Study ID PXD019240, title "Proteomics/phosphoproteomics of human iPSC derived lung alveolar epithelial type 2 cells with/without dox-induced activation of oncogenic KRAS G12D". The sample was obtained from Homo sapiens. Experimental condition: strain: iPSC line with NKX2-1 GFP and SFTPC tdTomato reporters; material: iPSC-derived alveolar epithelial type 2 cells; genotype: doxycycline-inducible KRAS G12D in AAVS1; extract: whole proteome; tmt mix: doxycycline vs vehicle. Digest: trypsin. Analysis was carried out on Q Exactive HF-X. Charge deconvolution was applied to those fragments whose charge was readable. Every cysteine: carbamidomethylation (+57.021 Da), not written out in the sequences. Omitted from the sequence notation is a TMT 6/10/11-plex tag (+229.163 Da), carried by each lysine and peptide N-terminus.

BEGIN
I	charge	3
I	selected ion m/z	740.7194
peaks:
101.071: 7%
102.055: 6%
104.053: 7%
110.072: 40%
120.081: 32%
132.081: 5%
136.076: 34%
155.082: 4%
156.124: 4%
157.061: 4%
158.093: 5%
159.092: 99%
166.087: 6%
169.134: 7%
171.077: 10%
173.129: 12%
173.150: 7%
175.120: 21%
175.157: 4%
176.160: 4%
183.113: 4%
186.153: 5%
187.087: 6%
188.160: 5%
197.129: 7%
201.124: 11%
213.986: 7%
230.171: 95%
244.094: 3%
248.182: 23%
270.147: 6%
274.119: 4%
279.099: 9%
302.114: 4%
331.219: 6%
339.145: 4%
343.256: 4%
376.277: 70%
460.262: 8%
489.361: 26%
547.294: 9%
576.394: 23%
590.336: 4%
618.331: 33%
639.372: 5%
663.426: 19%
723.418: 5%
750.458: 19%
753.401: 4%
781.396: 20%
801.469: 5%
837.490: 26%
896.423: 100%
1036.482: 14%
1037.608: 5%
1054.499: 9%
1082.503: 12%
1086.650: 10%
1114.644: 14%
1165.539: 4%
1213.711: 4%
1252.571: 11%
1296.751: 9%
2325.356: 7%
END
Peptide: TESAYDWTSLSSSSIK
Certainty: 0.99
Runners-up: none
PTMs: only the fixed ones | Formula: C92[13C]8H156N20[15N]2O34 | Share of listed intensity explained: 68% | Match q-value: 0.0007 | Protein: Ras-associated and pleckstrin homology domains-containing protein 1 (RAPH1, Q70E73) | Observed mass: 2219.136 Da
Identified fragments:
mz,ion
376.277,y1 +K
489.361,y2 +I
576.394,y3 +S
663.426,y4 +S
750.458,y5 +S
837.490,y6 +S
1037.608,y8 +SL
331.219,b1 +T
460.262,b2 +E
547.294,b3 +S
618.331,b4 +A
781.396,b5 +Y
896.423,b6 +D
1082.503,b7 +W
1165.539,b8-H2O
1252.571,b9-H2O
590.336,a4
753.401,a5
173.129,int. SL-CO
183.113,int. SL-H2O
201.124,int. SL
274.119,int. DW-CO
279.099,int. YD
302.114,int. DW
102.055,E immonium
136.076,Y immonium
159.092,W immonium
230.171,whole tag